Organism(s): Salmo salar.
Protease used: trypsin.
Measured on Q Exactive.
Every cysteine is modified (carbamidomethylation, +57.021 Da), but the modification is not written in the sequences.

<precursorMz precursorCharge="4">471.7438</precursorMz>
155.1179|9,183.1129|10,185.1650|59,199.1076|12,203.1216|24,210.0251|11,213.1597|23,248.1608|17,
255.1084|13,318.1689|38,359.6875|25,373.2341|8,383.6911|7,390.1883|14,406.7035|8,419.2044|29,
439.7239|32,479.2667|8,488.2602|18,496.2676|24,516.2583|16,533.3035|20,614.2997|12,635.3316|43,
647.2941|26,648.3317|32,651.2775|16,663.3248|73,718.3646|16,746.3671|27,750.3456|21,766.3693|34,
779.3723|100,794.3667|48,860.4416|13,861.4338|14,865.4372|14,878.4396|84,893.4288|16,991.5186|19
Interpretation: FDRPFMVIVMDRETK, 99%
Modifications: none | Precursor mass error: +1.4 ppm | Share of listed intensity explained: 69% | Cleavages seen: 10 of 14 | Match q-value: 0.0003 | Taxon: Salmo salar
Identified fragments:
185.1650	internal VI-CO
213.1597	internal VI
248.1608	y2
390.1883	y6²⁺
419.2044	b3
439.7239	y7²⁺
488.2602	a4
496.2676	y8²⁺
516.2583	b4
533.3035	y4
635.3316	a5
648.3317	y5
663.3248	b5
766.3693	a6
779.3723	y6
794.3667	b6
865.4372	a7
878.4396	y7
893.4288	b7
991.5186	y8